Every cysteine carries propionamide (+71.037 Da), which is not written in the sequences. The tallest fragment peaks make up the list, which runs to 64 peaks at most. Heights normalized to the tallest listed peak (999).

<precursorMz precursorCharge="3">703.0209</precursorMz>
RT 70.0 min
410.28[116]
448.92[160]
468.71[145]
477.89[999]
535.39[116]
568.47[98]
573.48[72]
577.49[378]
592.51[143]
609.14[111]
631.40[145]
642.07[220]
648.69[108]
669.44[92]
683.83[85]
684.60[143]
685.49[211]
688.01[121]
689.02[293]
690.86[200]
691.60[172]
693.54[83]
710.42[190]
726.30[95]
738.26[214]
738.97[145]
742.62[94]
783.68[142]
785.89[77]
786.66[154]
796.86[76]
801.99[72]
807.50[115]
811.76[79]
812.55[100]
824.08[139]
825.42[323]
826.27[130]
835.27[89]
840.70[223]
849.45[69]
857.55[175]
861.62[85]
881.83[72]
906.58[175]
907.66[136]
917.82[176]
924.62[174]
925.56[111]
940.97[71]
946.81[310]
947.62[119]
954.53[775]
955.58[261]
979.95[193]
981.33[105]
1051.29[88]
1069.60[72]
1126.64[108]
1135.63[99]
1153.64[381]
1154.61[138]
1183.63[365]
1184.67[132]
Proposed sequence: EKGIGGPWVGGDPFTSDIFK [secure, 99%]
Mods: none | Elemental formula: C98H143N23O29 | Monoisotopic mass: 2106.0422 Da | Precursor error: -0.6 ppm | Explained intensity: 55% | Bond coverage: 10 of 19 | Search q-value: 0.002 | Measured neutral mass: 2106.041 Da | Peptide ends: one end was not made by the enzyme | Order not fixed by the main ion series: E1-I4, P7-W8, T15-K20
Annotation:
410.28[116] = b4-H2O
448.92[160] = ?
468.71[145] = ?
477.89[999] = y8^2
535.39[116] = y9^2
568.47[98] = b12-H2O^2
573.48[72] = ?
577.49[378] = b12^2
592.51[143] = y11^2
609.14[111] = ?
631.40[145] = ?
642.07[220] = y12^2
648.69[108] = ?
669.44[92] = ?
683.83[85] = ?
684.60[143] = ?
685.49[211] = ?
688.01[121] = ?
689.02[293] = ?
690.86[200] = ?
691.60[172] = ?
693.54[83] = ?
710.42[190] = y6
726.30[95] = ?
738.26[214] = ?
738.97[145] = ?
742.62[94] = ?
783.68[142] = y14^2
785.89[77] = ?
786.66[154] = ?
796.86[76] = ?
801.99[72] = ?
807.50[115] = b8-H2O
811.76[79] = y15^2
812.55[100] = ?
824.08[139] = ?
825.42[323] = b8
826.27[130] = b8 iso1
835.27[89] = ?
840.70[223] = y16^2
849.45[69] = ?
857.55[175] = y7
861.62[85] = ?
881.83[72] = ?
906.58[175] = b9-H2O
907.66[136] = ?
917.82[176] = ?
924.62[174] = b9
925.56[111] = ?
940.97[71] = ?
946.81[310] = ?
947.62[119] = ?
954.53[775] = y8
955.58[261] = y8 iso1
979.95[193] = ?
981.33[105] = ?
1051.29[88] = ?
1069.60[72] = y9
1126.64[108] = y10
1135.63[99] = b12-H2O
1153.64[381] = b12
1154.61[138] = b12 iso1
1183.63[365] = y11
1184.67[132] = y11 iso1

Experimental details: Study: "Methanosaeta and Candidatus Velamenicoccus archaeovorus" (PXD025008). Differential ultracentrifugation (10 000 S and 100 S), protein extraction, SDS-PAGE with 10 slices per lane, in-gel trypsin digestion, C18 ZipTip cleanup, Easy-nLC II nano-HPLC with LTQ Orbitrap Velos MS/MS. The peptides result from digestion with trypsin. Recorded with CID fragmentation (instrument: LTQ Orbitrap Velos). Low-resolution MS/MS; allow 0.5 m/z on fragment masses.